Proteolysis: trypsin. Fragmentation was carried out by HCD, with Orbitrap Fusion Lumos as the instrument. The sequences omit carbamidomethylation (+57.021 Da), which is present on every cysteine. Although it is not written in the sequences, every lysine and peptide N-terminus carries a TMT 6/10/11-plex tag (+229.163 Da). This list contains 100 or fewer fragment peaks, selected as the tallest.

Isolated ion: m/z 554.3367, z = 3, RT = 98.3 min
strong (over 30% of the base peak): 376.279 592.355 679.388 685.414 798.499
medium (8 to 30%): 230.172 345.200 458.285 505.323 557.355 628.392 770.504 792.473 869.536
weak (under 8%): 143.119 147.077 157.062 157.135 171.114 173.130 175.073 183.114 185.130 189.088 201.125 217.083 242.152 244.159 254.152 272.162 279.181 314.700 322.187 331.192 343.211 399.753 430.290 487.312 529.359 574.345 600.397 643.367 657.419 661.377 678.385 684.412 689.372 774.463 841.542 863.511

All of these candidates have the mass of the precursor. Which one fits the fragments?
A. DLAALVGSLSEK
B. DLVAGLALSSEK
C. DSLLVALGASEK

B, namely DLVAGLALSSEK. How many b and y ions match? 7 for A, 13 for B and 4 for C.

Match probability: 0.99
Marked peaks:
- internal-VA-CO, 143.119
- internal-SS-CO, 147.077
- internal-SS-H2O, 157.062
- internal-LA-CO, 157.135
- internal-VA, 171.114
- internal-LS-CO, 173.130
- internal-SS, 175.073
- internal-LS-H2O, 183.114
- internal-LA, 185.130
- internal-SE-CO, 189.088
- internal-LS, 201.125
- internal-SE, 217.083
- intact tag, 230.172
- internal-AGL, 242.152
- y2-H2O++, 244.159
- internal-ALS-H2O, 254.152
- internal-ALS, 272.162
- y4-H2O++, 331.192
- b1, 345.200
- y1, 376.279
- a2, 430.290
- b2, 458.285
- y2-H2O, 487.312
- y2, 505.323
- a3, 529.359
- b3, 557.355
- y3-H2O, 574.345
- y3, 592.355
- a4, 600.397
- b4, 628.392
- a5, 657.419
- y4-H2O, 661.377
- y4, 679.388
- b5, 685.414
- a6, 770.504
- y5-H2O, 774.463
- y5, 792.473
- b6, 798.499
- a7, 841.542
- y6, 863.511
- b7, 869.536